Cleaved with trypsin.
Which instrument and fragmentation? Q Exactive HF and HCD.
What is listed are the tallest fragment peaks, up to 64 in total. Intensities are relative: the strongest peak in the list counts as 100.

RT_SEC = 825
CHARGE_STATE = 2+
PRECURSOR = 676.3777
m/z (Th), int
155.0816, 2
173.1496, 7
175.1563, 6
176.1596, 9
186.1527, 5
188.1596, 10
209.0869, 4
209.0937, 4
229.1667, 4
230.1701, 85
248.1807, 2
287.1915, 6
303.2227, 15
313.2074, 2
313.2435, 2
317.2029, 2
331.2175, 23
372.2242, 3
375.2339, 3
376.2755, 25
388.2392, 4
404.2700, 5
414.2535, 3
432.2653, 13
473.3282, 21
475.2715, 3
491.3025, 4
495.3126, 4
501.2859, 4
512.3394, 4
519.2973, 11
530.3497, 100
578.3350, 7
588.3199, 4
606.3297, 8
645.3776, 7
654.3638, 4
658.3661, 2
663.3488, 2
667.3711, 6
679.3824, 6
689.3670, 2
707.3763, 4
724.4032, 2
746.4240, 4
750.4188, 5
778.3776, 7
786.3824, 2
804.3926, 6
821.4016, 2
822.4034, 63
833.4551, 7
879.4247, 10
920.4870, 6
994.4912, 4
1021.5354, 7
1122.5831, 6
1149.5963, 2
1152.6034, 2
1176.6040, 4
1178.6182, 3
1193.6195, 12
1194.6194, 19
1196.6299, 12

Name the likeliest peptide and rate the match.
[TMT6plex]-TTSSTDGPK[TMT6plex]
Match probability: 0.99
Next best: none in contention

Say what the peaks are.
155.0816 = internal-GP | 230.1701 = cleaved tag | 303.2227 = a1 | 331.2175 = b1 | 376.2755 = y1 | 404.2700 = a2 | 414.2535 = b2-H2O | 432.2653 = b2 | 473.3282 = y2 | 491.3025 = a3 | 501.2859 = b3-H2O | 512.3394 = y3-H2O | 519.2973 = b3 | 530.3497 = y3 | 578.3350 = a4 | 588.3199 = b4-H2O | 606.3297 = b4 | 645.3776 = y4 | 667.3711 = parent-H2O^2+ | 679.3824 = a5 | 689.3670 = b5-H2O | 707.3763 = b5 | 746.4240 = y5 | 804.3926 = b6-H2O | 822.4034 = b6 | 833.4551 = y6 | 879.4247 = b7 | 920.4870 = y7 | 1021.5354 = y8

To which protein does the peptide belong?
CCR4-NOT transcription complex subunit 2 (CNOT2, Q9NZN8), residues 308 to 316.

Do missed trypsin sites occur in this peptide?
No missed sites.

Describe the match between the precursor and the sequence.
Compared with the calculated m/z (676.3771), the error amounts to +0.9 ppm.

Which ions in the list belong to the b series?
b1, b2, b3, b4, b5, b6 and b7.